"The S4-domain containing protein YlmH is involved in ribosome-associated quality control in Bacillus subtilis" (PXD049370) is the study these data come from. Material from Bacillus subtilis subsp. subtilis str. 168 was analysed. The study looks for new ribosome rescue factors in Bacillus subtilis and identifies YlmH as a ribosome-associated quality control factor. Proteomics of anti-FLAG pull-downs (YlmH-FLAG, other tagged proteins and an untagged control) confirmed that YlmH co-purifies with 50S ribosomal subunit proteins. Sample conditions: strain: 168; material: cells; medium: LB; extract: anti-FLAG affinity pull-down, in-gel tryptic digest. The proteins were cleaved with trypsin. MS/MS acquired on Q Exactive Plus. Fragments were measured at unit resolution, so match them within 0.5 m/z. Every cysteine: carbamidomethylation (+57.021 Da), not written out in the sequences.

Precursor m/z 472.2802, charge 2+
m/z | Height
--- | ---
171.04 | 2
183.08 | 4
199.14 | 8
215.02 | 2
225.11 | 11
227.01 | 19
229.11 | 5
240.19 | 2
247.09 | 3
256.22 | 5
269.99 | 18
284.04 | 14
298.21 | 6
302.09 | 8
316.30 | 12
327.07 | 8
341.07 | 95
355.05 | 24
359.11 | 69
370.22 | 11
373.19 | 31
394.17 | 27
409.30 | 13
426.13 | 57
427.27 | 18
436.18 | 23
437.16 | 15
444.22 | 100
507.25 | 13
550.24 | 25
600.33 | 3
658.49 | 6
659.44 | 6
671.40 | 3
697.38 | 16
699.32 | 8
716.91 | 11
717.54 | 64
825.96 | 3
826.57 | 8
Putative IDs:
1) IIPIIM[+15.9949]EV - 50%
2) ILPIIM[+15.9949]EV - 50%
I/L variants: identical fragment masses.
Observed mass: 942.546 Da
Ions assigned (top candidate): 247.09 (y2), 394.17 (y3), 507.25 (y4), 717.54 (y6), 227.01 (b2), 550.24 (b5), 697.38 (b6), 826.57 (b7), 229.11 (y2-H2O), 699.32 (y6-H2O), 199.14 (a2), 409.30 (a4)